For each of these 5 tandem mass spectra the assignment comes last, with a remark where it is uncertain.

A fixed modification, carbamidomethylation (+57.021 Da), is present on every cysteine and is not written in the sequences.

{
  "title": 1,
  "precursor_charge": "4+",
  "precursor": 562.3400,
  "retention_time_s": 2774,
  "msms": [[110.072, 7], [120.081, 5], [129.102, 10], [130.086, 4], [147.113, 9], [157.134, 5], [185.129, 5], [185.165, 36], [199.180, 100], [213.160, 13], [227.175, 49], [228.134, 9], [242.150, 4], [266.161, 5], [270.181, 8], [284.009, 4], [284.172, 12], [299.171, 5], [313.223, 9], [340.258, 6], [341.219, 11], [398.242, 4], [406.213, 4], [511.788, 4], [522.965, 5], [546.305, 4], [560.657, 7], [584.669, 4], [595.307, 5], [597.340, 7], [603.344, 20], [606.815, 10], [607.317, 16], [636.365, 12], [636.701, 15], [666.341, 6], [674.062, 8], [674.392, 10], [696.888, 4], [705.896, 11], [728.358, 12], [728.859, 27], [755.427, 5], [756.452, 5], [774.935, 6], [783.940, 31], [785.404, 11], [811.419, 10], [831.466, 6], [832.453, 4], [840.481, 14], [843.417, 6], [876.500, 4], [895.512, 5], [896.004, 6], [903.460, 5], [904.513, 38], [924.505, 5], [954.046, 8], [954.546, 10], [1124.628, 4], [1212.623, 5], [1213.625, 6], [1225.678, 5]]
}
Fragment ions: 147.11 y1, 284.17 y2, 546.31 y4, 811.42 y6, 406.21 y6++, 924.51 y7, 1124.63 y9, 1225.68 y10, 705.90 y12++, 755.43 y13++, 783.94 y14++, 522.97 y14+++, 840.48 y15++, 560.66 y15+++, 904.51 y17++, 603.34 y17+++, 954.05 y18++, 636.37 y18+++, 674.06 y19+++, 227.18 b2, 340.26 b3, 129.10 y1-H2O, 130.09 y1-NH3, 266.16 y2-H2O, 696.89 y12-H2O++, 774.94 y14-H2O++, 895.51 y17-H2O++, 896.00 y17-NH3++, 199.18 a2, 157.13 int. AI-CO, 185.13 int. AI, 185.17 int. IV-CO, 213.16 int. IV, 228.13 int. VGA, 242.15 int. GAI, 270.18 int. IVG, 299.17 int. GAIG, 341.22 int. IVGA, 110.07 imm(H), 636.70 y18+++ 13C, 674.39 y19+++ 13C, 954.55 y18++ 13C
Putative IDs:
1. LIIVGAIGVGKTSLLHQYVHK: 99%
Modified residues: none
Mass error: -0.1 ppm
Bond coverage: 14 of 20
Protein's organism: Homo sapiens

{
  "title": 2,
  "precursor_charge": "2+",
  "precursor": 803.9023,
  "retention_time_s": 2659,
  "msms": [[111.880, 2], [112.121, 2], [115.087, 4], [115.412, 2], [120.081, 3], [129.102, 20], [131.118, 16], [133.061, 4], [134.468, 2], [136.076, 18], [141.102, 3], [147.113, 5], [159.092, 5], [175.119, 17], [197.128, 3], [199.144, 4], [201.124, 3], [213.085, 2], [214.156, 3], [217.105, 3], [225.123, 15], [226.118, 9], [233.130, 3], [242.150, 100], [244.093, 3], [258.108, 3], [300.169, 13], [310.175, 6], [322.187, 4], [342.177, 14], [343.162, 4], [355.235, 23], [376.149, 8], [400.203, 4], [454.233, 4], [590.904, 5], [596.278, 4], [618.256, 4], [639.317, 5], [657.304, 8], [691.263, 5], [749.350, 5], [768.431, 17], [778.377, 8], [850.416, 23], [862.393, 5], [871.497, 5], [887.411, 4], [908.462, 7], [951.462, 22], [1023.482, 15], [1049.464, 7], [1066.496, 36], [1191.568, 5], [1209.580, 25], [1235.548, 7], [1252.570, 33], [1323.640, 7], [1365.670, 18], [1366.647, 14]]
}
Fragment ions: 175.12 y1, 322.19 y2, 850.42 y7, 951.46 y8, 1066.50 y9, 1252.57 y10, 242.15 b2, 355.24 b3, 1049.46 y9-NH3, 1235.55 y10-NH3, 225.12 b2-NH3, 639.32 b5-NH3, 214.16 a2, 244.09 int. GGQ(deam), 300.17 int. IW, 120.08 imm(F), 159.09 imm(W)
Putative IDs:
1. LQIWDTGGQ(deam)ERFR: 80%
2. LQIWDTGGQER(cit)FR: 15%
Localization is not certain.
Protein's organism: Homo sapiens

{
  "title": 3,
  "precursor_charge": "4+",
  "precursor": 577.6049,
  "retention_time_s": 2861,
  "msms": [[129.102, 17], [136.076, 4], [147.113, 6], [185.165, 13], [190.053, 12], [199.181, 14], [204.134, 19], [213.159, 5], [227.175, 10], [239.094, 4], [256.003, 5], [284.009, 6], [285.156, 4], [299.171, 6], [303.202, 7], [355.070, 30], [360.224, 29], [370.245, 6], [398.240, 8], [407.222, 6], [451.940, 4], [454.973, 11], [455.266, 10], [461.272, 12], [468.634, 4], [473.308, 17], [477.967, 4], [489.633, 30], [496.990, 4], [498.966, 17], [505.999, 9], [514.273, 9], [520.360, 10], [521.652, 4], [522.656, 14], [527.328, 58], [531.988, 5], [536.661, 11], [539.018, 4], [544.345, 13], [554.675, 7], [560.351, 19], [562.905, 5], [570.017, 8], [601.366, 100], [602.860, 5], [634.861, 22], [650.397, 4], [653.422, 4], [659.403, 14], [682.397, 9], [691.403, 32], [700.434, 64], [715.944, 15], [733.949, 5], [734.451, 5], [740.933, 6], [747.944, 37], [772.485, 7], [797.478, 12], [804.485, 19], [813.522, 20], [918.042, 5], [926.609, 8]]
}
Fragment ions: 147.11 y1, 204.13 y2, 303.20 y3, 360.22 y4, 473.31 y5, 544.35 y6, 601.37 y7, 700.43 y8, 813.52 y9, 926.61 y10, 190.05 b1, 407.22 b6++, 514.27 b8++, 634.86 b10++, 691.40 b11++, 461.27 b11+++, 747.94 b12++, 498.97 b12+++, 804.49 b13++, 536.66 b13+++, 918.04 b16++, 129.10 y1-H2O, 682.40 b11-H2O++, 185.17 int. IV-CO, 199.18 int. LI-CO, 213.16 int. IV, 227.18 int. LI, 299.17 int. GAIG
Putative IDs:
1. (ac)-M(ox)NPRKKVDLKLIIVGAIGVGK: 99%
Modified residues: acetylation on the N-terminus and oxidation on M1
Mass error: +1.4 ppm
Bond coverage: 14 of 20
Protein's organism: Homo sapiens

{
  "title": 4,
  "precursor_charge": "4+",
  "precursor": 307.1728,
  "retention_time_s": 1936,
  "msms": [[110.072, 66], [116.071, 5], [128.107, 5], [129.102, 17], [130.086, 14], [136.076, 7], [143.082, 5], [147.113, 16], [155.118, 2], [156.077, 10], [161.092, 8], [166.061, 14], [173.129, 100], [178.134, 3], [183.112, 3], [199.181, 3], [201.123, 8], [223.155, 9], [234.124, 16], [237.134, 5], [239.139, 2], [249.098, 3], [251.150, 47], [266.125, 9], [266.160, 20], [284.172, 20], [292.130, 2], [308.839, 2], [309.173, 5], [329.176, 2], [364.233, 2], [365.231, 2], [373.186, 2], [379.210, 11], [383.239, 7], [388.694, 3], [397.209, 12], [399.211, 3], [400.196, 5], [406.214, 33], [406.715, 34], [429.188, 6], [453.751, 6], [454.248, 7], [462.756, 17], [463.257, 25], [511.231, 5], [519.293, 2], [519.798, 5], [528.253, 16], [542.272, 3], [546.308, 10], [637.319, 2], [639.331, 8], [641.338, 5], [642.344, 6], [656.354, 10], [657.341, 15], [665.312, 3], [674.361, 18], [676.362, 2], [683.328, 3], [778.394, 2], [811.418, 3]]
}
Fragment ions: 147.11 y1, 284.17 y2, 383.24 y3, 546.31 y4, 674.36 y5, 811.42 y6, 406.21 y6++, 462.76 y7++, 308.84 y7+++, 519.29 y8++, 129.10 y1-H2O, 130.09 y1-NH3, 266.16 y2-H2O, 365.23 y3-H2O, 657.34 y5-NH3, 454.25 y7-NH3++, 161.09 a2, 364.23 int. LLH, 379.21 int. LHQ, 400.20 int. YVH, 429.19 int. HQY, 528.25 int. HQYV, 542.27 int. LHQY, 110.07 imm(H), 136.08 imm(Y), 406.72 y6++ 13C
Putative IDs:
1. TSLLHQYVHK: 99%
Modified residues: none
Mass error: +0.5 ppm
Bond coverage: 8 of 9
Protein's organism: Homo sapiens

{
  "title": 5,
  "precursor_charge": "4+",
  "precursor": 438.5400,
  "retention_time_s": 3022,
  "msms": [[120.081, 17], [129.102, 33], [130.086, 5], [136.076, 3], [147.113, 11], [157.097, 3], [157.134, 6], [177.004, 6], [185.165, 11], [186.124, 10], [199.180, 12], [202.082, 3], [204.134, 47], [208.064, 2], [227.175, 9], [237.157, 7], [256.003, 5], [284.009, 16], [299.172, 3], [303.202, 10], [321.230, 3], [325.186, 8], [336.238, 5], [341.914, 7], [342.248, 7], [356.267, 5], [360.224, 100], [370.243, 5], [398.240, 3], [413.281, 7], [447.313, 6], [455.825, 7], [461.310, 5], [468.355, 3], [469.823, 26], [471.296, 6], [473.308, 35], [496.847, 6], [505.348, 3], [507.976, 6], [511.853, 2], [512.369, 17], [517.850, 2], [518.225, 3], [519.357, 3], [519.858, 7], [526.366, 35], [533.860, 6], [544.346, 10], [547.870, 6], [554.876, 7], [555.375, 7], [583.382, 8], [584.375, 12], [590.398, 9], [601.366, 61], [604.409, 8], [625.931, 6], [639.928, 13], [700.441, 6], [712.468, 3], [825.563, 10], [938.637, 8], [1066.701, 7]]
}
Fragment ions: 147.11 y1, 204.13 y2, 303.20 y3, 360.22 y4, 473.31 y5, 237.16 y5++, 544.35 y6, 601.37 y7, 700.44 y8, 129.10 b2++, 356.27 b3, 471.30 b4, 584.38 b5, 712.47 b6, 825.56 b7, 413.28 b7++, 938.64 b8, 469.82 b8++, 526.37 b9++, 604.41 b11++, 639.93 b12++, 130.09 y1-NH3, 186.12 y2-H2O, 461.31 b8-NH3++, 517.85 b9-NH3++, 157.10 int. VG, 199.18 int. LI-CO, 227.18 int. LI, 299.17 int. GAIG, 468.36 int. LKLI
Putative IDs:
1. KKVDLKLIIVGAIGVGK: 90%
Modified residues: none
Mass error: -7.7 ppm
Bond coverage: 15 of 16
Protein's organism: Homo sapiens

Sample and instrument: The sample is from Homo sapiens. The enzyme used for digestion was trypsin. Fragmentation used: HCD.